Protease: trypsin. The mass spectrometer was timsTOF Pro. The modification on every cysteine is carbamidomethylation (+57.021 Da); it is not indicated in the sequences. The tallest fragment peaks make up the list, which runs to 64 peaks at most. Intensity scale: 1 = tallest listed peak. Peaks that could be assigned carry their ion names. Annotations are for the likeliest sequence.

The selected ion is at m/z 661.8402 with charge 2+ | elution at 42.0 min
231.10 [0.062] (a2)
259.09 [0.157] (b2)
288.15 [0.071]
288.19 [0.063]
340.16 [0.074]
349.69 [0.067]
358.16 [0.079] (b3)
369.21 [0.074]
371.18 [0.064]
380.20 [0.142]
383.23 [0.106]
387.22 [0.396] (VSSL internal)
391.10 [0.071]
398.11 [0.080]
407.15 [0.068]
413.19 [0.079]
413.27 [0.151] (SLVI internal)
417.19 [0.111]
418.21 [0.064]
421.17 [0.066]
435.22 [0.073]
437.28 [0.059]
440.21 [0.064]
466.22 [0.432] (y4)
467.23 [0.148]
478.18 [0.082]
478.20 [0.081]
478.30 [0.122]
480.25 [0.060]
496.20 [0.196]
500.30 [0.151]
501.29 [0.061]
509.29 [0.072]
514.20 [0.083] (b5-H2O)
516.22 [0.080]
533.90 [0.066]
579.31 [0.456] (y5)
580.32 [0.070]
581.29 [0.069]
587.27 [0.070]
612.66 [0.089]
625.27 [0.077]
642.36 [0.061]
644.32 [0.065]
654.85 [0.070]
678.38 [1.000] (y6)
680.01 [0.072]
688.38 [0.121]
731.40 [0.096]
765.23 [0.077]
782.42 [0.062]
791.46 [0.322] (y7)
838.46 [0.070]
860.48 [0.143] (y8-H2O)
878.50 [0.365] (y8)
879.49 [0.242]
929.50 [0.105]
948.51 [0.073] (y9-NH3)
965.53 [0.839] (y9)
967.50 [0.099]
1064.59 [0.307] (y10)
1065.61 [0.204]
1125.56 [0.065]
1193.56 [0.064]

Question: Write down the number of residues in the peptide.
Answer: 12 amino acid residues.

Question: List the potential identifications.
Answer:
- EEVSSLVISTMK, 0.99

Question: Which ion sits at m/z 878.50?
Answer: m/z 878.50 represents y8, namely the last 8 residues (SLVISTMK), charge 1+.

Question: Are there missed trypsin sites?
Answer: No missed sites.

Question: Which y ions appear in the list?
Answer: y4, y5, y6, y7, y8, y9 and y10.